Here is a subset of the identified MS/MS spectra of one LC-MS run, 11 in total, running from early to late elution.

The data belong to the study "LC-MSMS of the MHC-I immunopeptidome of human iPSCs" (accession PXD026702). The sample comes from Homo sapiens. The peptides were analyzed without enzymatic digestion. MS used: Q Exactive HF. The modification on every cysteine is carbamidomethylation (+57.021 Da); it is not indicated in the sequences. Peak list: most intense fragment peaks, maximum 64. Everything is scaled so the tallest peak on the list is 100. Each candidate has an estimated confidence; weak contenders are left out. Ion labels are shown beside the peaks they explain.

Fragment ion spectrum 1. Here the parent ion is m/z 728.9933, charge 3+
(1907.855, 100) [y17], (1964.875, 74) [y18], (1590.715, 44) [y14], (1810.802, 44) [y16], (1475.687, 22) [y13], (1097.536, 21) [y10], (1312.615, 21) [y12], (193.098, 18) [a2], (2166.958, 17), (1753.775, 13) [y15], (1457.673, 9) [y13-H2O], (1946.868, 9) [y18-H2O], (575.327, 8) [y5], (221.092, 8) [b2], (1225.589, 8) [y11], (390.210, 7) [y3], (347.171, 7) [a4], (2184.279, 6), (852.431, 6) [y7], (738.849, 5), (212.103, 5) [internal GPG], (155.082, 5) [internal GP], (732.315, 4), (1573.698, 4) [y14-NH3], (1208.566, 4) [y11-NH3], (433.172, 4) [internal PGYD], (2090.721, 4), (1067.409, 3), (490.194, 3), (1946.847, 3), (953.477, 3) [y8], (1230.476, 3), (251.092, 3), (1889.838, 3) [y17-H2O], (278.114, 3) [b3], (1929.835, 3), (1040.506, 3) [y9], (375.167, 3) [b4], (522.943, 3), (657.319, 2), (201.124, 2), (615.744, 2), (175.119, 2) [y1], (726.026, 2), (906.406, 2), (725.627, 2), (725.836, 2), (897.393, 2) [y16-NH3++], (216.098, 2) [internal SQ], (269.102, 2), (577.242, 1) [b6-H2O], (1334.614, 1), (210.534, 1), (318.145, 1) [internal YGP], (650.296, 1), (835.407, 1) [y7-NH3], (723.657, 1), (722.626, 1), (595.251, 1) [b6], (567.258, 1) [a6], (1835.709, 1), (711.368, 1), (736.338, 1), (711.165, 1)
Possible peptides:
* GYGPGYDYSQGSTNYGKSQR - firm, 99%

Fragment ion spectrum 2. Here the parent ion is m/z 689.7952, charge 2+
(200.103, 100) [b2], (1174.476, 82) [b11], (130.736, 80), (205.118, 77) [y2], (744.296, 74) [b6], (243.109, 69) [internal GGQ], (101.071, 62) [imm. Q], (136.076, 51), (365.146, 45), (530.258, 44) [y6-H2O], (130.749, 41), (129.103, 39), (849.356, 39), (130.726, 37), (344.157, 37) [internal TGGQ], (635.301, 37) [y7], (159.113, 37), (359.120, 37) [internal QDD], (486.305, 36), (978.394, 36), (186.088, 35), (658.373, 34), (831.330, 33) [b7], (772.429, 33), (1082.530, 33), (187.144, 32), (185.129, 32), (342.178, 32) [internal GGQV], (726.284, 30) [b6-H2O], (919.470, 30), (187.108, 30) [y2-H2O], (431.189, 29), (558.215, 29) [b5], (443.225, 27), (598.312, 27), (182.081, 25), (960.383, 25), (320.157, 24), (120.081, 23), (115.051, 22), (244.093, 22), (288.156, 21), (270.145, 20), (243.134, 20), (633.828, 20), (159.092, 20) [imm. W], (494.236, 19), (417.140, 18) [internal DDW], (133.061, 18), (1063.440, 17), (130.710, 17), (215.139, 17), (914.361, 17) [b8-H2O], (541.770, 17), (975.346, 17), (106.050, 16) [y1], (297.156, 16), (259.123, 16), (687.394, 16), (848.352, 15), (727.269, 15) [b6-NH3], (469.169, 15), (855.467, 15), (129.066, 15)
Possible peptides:
* AQQDDWSTGGQVS - firm, 99%

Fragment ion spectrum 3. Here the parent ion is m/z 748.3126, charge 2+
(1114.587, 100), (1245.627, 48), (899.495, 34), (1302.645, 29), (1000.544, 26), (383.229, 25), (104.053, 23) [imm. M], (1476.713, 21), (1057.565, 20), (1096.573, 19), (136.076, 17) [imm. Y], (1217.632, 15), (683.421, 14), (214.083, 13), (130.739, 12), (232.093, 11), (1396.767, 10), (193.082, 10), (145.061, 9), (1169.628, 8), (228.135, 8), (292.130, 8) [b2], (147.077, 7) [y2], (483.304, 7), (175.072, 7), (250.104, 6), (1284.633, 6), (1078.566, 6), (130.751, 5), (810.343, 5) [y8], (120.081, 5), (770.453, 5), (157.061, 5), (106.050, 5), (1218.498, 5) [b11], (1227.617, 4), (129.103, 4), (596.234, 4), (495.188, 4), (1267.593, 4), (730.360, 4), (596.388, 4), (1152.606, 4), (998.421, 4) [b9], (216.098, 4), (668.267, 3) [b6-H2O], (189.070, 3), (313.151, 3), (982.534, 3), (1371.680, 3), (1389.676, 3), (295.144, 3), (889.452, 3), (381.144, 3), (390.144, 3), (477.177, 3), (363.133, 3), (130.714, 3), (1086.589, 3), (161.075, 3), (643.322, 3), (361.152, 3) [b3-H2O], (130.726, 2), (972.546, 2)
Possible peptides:
* YQSYGSPSQYGMAG - good, 90%
Probably co-isolated: INVRLSSETGGMGSS (2+, m/z 747.86): y1 106.050, y2 193.082, b2 228.135, y3 250.104, y4 381.144, b4 483.304, y6 495.188, y7 596.234, b5 596.388, b6 683.421, b7 770.453, b8 899.495, b9 1000.544, b10 1057.565, b11 1114.587, b12 1245.627, y13 1267.593, b13 1302.645, b14 1389.676

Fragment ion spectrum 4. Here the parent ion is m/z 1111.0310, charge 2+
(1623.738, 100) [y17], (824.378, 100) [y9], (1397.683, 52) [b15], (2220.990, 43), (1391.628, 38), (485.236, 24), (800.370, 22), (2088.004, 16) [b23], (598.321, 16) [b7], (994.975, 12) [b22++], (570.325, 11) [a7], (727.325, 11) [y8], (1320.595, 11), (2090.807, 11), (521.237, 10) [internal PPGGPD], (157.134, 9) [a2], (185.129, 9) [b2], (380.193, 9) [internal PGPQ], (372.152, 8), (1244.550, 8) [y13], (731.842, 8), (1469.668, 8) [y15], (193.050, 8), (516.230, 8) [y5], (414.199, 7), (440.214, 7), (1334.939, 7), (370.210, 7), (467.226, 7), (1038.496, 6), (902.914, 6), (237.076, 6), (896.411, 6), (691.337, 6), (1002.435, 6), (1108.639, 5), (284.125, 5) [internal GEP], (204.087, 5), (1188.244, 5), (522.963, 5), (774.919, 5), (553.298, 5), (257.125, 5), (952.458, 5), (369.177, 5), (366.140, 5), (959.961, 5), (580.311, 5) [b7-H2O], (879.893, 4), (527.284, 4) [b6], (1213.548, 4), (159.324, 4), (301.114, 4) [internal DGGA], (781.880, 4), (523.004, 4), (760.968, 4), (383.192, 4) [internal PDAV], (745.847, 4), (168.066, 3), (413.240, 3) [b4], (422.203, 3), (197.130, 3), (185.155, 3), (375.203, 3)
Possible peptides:
* AILDGGAPGPQPHGEPPGGPDAVD - good, 90%

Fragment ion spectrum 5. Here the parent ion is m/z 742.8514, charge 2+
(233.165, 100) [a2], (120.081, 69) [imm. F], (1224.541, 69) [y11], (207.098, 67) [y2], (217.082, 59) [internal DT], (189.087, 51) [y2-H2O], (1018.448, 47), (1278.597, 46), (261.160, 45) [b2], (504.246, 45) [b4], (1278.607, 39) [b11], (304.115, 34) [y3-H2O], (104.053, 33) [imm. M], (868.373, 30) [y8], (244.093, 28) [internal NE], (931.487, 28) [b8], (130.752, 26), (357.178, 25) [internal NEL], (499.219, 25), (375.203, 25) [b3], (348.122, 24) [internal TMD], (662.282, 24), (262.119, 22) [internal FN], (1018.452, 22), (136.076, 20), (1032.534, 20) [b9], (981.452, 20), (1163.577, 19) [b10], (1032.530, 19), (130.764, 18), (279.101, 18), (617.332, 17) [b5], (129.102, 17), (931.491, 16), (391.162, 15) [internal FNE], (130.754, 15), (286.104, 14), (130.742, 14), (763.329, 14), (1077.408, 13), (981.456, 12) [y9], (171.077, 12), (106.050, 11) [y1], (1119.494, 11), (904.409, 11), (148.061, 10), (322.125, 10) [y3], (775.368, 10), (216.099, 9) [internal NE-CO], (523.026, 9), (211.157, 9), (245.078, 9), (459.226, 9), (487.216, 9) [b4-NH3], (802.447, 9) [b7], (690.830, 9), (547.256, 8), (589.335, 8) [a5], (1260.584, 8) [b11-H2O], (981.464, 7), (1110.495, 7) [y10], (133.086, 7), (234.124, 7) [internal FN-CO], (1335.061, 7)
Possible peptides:
* LFNELKGETMDTS - firm, 99%

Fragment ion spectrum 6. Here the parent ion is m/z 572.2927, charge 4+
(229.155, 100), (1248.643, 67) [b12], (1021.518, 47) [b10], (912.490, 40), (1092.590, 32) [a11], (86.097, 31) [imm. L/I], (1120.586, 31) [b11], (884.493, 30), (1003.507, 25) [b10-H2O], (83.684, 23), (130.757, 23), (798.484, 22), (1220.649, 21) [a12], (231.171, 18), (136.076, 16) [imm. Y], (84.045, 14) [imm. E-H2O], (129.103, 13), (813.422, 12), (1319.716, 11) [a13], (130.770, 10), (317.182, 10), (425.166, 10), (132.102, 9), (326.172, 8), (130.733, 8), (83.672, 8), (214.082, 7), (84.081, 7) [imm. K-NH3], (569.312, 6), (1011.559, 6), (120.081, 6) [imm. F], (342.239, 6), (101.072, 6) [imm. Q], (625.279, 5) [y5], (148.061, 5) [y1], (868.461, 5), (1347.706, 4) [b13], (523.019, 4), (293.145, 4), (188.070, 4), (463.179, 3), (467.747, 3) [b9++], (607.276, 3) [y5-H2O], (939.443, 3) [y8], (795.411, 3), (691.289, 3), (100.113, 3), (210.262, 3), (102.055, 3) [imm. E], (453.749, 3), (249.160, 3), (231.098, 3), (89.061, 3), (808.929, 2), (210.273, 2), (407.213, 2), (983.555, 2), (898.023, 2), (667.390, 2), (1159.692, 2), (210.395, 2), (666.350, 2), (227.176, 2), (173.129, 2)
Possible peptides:
* RGSYRGGSISVQVNSIKFDSE - good, 90%

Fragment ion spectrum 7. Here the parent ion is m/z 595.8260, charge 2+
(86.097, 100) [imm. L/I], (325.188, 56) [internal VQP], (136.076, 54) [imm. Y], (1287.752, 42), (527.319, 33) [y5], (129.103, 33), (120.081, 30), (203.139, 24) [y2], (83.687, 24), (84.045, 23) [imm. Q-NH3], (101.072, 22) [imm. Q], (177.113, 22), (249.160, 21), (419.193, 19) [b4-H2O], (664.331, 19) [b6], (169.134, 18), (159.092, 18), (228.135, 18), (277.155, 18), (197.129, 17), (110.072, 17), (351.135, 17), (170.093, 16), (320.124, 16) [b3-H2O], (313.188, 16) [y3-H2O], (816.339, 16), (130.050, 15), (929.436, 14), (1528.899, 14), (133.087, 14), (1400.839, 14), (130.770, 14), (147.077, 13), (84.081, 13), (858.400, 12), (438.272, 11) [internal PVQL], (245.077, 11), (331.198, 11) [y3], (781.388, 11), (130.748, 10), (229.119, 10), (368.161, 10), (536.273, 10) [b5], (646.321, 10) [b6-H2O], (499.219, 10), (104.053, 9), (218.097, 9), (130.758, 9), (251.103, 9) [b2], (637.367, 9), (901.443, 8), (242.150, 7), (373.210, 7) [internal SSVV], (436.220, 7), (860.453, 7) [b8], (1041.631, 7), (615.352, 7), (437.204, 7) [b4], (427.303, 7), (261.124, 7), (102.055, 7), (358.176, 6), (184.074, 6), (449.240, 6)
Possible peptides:
* YSSVVQPVQLA - firm, 99%

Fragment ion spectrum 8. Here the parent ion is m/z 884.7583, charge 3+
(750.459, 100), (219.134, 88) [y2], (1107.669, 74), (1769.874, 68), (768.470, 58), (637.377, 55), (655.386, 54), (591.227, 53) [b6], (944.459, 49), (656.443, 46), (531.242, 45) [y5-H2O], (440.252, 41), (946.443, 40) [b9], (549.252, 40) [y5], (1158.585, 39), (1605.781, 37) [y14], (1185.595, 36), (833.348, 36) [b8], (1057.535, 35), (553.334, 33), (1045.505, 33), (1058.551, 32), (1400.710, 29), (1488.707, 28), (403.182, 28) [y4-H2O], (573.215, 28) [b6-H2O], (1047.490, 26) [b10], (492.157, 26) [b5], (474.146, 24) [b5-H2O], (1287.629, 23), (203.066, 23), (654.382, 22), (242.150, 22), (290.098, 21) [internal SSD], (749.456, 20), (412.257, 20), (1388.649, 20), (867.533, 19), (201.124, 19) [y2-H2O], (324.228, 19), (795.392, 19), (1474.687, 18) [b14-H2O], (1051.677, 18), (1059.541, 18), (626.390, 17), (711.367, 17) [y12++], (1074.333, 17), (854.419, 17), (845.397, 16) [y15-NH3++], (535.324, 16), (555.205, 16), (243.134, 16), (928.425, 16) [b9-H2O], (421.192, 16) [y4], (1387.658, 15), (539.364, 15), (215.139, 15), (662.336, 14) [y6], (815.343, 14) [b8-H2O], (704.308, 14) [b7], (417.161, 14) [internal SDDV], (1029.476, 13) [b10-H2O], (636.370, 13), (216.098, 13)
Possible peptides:
* SSSDDVIELTPSNFNREVIQSDSL - good, 90%

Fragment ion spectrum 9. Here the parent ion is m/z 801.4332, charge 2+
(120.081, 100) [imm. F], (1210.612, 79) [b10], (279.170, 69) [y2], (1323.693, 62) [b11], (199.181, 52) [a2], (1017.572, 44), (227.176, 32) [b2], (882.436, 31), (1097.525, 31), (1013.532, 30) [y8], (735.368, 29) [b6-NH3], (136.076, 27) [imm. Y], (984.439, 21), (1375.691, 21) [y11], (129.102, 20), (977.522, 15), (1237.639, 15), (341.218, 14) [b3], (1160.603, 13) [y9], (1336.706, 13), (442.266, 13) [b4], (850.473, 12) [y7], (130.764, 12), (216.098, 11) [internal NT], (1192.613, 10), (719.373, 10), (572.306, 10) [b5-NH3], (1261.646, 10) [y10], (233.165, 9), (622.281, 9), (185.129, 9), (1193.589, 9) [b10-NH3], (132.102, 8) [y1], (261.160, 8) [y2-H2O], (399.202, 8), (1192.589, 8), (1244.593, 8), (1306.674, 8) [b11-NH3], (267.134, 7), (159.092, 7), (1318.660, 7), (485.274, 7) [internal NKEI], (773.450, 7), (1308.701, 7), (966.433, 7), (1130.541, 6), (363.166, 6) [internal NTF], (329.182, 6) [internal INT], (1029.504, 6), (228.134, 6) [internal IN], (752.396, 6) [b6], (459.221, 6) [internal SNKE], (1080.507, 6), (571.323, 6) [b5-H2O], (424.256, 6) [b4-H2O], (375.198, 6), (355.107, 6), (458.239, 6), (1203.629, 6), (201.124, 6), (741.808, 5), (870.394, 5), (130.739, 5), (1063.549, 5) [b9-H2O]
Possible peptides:
* IINTFYSNKEIFL - firm, 99%

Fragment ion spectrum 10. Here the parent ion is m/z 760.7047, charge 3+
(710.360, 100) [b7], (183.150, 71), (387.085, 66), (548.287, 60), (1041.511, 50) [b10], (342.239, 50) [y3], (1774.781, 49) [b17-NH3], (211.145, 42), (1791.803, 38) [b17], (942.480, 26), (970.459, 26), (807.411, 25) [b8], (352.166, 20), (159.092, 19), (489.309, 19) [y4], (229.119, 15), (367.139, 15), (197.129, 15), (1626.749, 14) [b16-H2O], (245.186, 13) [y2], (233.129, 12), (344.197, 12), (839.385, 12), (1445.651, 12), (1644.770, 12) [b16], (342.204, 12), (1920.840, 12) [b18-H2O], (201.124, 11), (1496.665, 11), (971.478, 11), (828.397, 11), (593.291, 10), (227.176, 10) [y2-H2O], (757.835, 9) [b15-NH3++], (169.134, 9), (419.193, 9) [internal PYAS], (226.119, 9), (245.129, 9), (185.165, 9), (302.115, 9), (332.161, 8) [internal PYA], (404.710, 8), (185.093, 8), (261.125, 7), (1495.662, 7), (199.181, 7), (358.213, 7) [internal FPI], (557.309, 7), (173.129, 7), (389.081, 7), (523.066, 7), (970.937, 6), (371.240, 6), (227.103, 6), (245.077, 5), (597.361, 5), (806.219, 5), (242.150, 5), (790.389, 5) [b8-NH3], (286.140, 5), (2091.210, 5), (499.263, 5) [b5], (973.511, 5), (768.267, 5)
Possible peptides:
* SGPRTPNPYASDNSSLM(+15.99)FPIL - good, 90%

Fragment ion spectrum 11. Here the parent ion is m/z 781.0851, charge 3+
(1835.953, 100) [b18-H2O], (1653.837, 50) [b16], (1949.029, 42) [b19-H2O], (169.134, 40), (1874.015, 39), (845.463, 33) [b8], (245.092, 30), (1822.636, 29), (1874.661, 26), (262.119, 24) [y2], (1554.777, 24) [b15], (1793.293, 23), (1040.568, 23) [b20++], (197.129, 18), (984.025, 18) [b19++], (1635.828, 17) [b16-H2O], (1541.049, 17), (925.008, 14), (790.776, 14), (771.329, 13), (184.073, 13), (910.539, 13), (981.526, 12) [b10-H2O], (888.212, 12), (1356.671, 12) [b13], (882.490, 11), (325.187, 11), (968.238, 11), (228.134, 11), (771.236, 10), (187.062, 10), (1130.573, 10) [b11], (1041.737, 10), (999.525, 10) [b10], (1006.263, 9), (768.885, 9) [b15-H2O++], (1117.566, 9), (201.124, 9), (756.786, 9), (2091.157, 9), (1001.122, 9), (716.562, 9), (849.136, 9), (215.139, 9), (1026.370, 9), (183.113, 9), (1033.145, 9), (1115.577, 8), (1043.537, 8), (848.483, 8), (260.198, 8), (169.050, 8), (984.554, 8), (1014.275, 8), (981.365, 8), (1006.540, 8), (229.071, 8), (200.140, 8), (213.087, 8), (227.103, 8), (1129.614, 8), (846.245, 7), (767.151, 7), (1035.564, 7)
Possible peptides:
* LGFKRGADPGMPEPTVLSLLWG - good, 90%